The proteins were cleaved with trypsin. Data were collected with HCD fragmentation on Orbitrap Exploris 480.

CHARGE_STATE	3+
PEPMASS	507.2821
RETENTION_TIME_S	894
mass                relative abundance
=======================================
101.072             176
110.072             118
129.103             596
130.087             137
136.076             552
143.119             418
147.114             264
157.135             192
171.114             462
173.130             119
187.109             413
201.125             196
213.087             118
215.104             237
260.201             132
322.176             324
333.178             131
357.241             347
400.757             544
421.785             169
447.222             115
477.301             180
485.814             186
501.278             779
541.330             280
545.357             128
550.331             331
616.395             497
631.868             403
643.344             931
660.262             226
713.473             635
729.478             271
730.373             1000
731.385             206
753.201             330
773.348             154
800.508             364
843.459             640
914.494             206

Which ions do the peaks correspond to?
147.114 y1; 545.357 y4; 616.395 y5; 729.478 y6; 421.785 y7++; 485.814 y8++; 550.331 y9++; 631.868 y10++; 129.103 y1-H2O; 130.087 y1-NH3; 477.301 y8-NH3++; 541.330 y9-H2O++; 660.262 b5-H2O; 773.348 b6-H2O; 101.072 a1; 501.278 prec-H2O+++; 136.076 immonium Y

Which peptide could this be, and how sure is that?
QEYEQLIAKNRK [firm]

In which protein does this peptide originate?
Keratin, type I cytoskeletal 9 (KRT9, P35527, Homo sapiens), residues 328 to 339.